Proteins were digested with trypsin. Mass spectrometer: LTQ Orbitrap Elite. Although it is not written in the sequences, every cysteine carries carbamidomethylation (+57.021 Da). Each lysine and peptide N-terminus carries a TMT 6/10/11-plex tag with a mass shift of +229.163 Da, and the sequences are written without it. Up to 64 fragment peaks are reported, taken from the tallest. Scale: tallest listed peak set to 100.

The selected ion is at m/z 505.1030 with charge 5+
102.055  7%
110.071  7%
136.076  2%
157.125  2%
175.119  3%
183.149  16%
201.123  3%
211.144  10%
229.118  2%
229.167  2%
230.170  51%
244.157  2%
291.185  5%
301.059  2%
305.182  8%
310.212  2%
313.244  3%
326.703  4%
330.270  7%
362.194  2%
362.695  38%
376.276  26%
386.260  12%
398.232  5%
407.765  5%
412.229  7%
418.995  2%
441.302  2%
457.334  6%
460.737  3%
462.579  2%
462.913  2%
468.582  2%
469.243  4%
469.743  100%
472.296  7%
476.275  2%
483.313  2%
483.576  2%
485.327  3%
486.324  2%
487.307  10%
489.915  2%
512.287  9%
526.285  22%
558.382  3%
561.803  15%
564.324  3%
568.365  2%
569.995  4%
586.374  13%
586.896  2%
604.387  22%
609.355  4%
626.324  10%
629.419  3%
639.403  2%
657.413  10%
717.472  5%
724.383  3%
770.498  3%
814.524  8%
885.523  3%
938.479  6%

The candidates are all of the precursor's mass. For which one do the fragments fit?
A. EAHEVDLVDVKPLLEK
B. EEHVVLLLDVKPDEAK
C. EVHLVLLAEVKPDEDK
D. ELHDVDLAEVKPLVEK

D, that is, ELHDVDLAEVKPLVEK.

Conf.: high
Assigned peaks:
102.06	imm E
110.07	imm H
183.15	int. PL-CO
201.12	int. DL-CO
211.14	int. PL
229.12	int. DL
230.17	cleaved tag
244.16	y2-H2O++
305.18	b3++
310.21	int. PLV
362.70	b4++
376.28	y1
407.77	y5++
412.23	b5++
457.33	int. VK
460.74	b6-H2O++
469.74	b6++
472.30	b2
487.31	y2-H2O
526.29	b7++
561.80	b8++
570.00	b11+++
586.37	y3-H2O
604.39	y3
609.36	b3
626.32	b9++
657.41	int. AEVK
717.47	y4
724.38	b4
814.52	y5
938.48	b6